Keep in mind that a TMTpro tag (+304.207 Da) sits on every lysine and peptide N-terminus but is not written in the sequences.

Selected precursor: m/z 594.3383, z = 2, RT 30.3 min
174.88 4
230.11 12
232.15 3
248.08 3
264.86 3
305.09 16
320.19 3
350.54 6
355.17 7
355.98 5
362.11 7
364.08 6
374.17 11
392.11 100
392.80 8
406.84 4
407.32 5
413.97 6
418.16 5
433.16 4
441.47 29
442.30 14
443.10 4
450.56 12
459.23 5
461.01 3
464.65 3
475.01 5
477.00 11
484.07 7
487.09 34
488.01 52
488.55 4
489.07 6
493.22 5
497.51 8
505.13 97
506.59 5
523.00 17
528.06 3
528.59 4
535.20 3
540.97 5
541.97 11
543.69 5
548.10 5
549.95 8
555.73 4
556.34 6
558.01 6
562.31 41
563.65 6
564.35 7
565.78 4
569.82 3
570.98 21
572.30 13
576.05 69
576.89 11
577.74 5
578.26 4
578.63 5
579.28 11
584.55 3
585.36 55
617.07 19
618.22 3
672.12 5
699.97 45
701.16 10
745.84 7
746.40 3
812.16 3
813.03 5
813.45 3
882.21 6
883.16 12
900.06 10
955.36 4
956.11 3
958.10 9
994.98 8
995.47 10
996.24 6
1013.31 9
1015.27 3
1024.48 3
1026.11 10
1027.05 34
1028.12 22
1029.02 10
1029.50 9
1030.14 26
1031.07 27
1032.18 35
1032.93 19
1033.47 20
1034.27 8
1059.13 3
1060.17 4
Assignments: 174.88 -> y1; 413.97 -> a1; 450.56 -> b5²⁺; 488.01 -> y4; 570.98 -> b2; 585.36 -> precursor-H2O²⁺; 617.07 -> y5; 618.22 -> y5 13C; 672.12 -> a3; 699.97 -> b3; 701.16 -> b3 13C; 882.21 -> b5-H2O; 900.06 -> b5; 1013.31 -> b6
Assignment: HEEISIR 95%
Calculated monoisotopic mass: 1186.6631 Da; Error: -0.9 ppm; Intensity explained: 20%; Cleavages seen: 4 of 6; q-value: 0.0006; Neutral mass: 1186.662 Da; Residues the ladder does not order: H1-E2, I4-S5

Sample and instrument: Organism(s): Bacillus phage SPO1. The study asks which proteins in Bacillus phage SPO1-infected cell lysate bind the bacterial immune signal 3′3′-cGAMP, as part of discovering the anti-CBASS protein Acb4. Lysates were incubated with buffer, 3′3′-cGAMP or 3′3′-cGG, heated across a temperature gradient, and the soluble proteins were compared by TMT-multiplexed proteome integral solubility alteration (PISA) proteomics. Sample details: material: phage-infected cell lysate; extract: soluble protein after heat treatment (PISA); multiplexed conditions: buffer control, 3′3′-cGAMP 200 µM, 3′3′-cGG 200 µM; heat gradient 48–58 °C. Digest: trypsin. The instrument was Orbitrap Eclipse, and the fragmentation method was CID. Low-resolution MS/MS; allow 0.5 m/z on fragment masses.